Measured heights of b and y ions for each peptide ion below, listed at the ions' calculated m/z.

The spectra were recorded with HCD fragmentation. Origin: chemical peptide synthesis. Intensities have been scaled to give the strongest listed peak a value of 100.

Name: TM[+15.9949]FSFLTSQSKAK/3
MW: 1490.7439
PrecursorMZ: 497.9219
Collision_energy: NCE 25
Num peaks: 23
147.113 6 y1
218.150 4 y2
249.090 19 b2
324.687 11 y6(2+)
346.245 2 y3
375.211 14 y7(2+)
396.159 5 b3
431.753 5 y8(2+)
433.277 12 y4
483.191 3 b4
505.287 9 y9(2+)
548.803 19 y10(2+)
561.336 10 y5
622.338 100 y11(2+)
630.259 11 b5
648.367 33 y6
673.326 2 b12(2+)
695.855 16 y12(2+)
743.343 8 b6
749.415 33 y7
844.391 1 b7
862.499 6 y8
1009.568 3 y9

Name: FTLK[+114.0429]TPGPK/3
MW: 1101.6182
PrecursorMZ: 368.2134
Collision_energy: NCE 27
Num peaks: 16
147.113 6 y1
199.624 16 y4(2+)
244.166 25 y2
249.123 24 b2
301.187 28 y3
302.676 3 b4(2+)
353.200 1 b5(2+)
362.207 2 b3
371.216 4 y6(2+)
398.240 100 y4
427.758 19 y7(2+)
478.282 4 y8(2+)
499.287 38 y5
604.345 2 b4
741.425 21 y6
854.509 1 y7

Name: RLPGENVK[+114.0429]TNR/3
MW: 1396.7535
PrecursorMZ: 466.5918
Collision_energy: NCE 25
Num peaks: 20
175.119 4 y1
270.192 23 b2
277.158 7 b5(2+)
289.162 12 y2
316.677 28 y4(2+)
334.180 15 b6(2+)
366.212 26 y5(2+)
383.714 8 b7(2+)
390.210 86 y3
423.233 15 y6(2+)
424.267 10 b4
504.783 11 b8(2+)
553.309 42 b5
555.307 4 b9(2+)
564.791 6 y9(2+)
632.347 100 y4
667.352 85 b6
731.416 16 y5
766.421 28 b7
845.459 7 y6

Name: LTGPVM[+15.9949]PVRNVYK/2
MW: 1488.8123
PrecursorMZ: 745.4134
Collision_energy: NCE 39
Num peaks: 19
147.113 42 y1
215.139 11 b2
272.160 3 b3
310.176 34 y2
409.245 6 y3
438.259 6 y7(2+)
511.776 5 y8(2+)
523.287 6 y4
609.837 5 y10(2+)
615.317 5 b6
638.348 6 y11(2+)
679.389 14 y5
688.871 3 y12(2+)
778.457 6 y6
875.510 100 y7
1022.545 15 y8
1081.582 3 b10
1121.614 3 y9
1275.688 5 y11

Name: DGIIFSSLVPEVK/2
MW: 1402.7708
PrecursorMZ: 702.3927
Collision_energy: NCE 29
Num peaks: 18
147.113 4 y1
173.056 2 b2
246.181 12 y2
286.140 86 b3
375.224 1 y3
399.224 17 b4
472.277 100 y4
546.292 4 b5
571.345 14 y5
633.324 1 b6
684.429 7 y6
720.356 2 b7
771.461 17 y7
833.440 2 b8
858.493 48 y8
932.509 1 b9
1005.562 64 y9
1118.646 26 y10

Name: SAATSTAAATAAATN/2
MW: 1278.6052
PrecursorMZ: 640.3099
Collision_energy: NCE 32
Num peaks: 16
133.061 100 y1
159.076 44 b2
230.114 32 b3
234.108 95 y2
305.146 13 y3
331.161 26 b4
376.183 8 y4
447.220 4 y5
519.241 5 b6
548.267 9 y6
590.278 5 b7
661.315 10 b8
732.352 10 b9
833.400 9 b10
904.437 4 b11
975.474 7 b12